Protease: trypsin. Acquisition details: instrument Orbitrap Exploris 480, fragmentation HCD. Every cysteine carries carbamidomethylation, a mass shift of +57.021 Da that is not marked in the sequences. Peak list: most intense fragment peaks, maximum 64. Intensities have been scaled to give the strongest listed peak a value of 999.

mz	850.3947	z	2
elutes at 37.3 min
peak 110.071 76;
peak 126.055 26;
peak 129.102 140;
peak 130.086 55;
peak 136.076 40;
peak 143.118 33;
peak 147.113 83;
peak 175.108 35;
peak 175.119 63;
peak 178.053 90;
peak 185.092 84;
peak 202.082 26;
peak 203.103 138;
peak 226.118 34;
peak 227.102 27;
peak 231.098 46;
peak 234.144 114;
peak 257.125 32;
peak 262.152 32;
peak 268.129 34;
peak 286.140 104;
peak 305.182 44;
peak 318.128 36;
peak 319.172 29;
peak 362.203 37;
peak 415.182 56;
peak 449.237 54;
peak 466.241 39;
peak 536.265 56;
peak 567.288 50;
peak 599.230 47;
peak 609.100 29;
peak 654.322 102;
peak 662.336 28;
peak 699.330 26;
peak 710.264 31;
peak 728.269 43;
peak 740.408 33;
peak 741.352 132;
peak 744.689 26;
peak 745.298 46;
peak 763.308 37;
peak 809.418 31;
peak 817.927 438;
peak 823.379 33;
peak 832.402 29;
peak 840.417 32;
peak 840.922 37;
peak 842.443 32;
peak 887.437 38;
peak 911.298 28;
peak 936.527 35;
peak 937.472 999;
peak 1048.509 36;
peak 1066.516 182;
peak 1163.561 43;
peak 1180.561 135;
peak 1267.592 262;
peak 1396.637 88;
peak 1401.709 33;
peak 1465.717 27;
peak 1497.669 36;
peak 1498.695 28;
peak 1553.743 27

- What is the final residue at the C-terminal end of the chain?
  Arginine, written R.

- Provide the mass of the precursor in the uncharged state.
  1698.775 Da, from (m/z − 1.00728) × 2.

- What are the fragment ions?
  175.119 (y1 +R) | 262.152 (y2 +S) | 319.172 (y3 +G) | 466.241 (y4 +F) | 567.288 (y5 +T) | 654.322 (y6 +S) | 741.352 (y7 +S) | 840.417 (y8 +V) | 937.472 (y9 +P) | 1066.516 (y10 +E) | 1180.561 (y11 +N) | 1267.592 (y12 +S) | 1396.637 (y13 +E) | 1497.669 (y14 +T) | 203.103 (b2 +TT) | 763.308 (b7) | 1048.509 (y10-H2O) | 185.092 (b2-H2O) | 286.140 (b3-H2O) | 415.182 (b4-H2O) | 745.298 (b7-H2O) | 175.108 (a2) | 202.082 (internal SN) | 227.102 (internal EP) | 231.098 (internal TE) | 318.128 (internal TES)

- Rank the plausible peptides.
  TTTESNEPVSSTFGSR [0.99]

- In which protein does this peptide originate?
  Glutamate decarboxylase (DARMORV10_A06P23070.1, A0A816SPT0, Brassica napus), residues 6 to 21.

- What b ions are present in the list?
  b2 and b7.